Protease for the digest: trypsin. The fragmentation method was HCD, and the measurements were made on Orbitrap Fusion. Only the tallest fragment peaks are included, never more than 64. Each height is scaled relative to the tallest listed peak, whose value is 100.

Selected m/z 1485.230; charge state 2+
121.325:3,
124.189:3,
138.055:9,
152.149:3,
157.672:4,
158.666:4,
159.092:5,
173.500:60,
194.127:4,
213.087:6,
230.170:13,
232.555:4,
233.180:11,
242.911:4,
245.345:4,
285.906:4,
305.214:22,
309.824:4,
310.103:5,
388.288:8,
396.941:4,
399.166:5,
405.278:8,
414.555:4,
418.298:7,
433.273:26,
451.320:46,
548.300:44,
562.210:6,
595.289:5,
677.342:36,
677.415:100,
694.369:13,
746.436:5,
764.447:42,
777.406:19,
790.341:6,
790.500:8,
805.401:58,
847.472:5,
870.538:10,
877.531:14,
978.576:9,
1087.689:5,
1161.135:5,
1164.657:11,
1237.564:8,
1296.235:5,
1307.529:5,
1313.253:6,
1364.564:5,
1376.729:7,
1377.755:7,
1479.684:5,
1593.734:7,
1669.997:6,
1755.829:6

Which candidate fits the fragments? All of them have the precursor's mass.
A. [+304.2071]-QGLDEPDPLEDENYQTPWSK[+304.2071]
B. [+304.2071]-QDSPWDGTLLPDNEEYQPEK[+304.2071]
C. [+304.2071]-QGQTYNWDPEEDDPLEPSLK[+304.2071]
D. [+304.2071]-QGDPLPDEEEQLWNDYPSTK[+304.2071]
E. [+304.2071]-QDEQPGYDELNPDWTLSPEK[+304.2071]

Chosen: E ([+304.2071]-QDEQPGYDELNPDWTLSPEK[+304.2071]). Matched b and y ions per candidate: 2 for A, 4 for B, 4 for C, 2 for D and 14 for E.

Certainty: 0.99
Annotated peaks: 159.092 (imm. W), 213.087 (internal PD), 305.214 (intact tag), 399.166 (internal PDW), 405.278 (a_1), 433.273 (b_1), 451.320 (y_1), 548.300 (b_2), 562.210 (internal PGYDE), 677.342 (b_3), 677.415 (y_3), 746.436 (y_4-H2O), 764.447 (y_4), 777.406 (a_4), 805.401 (b_4), 877.531 (y_5), 978.576 (y_6), 1164.657 (y_7), 1237.564 (b_8), 1376.729 (y_9), 1479.684 (b_10), 1593.734 (b_11)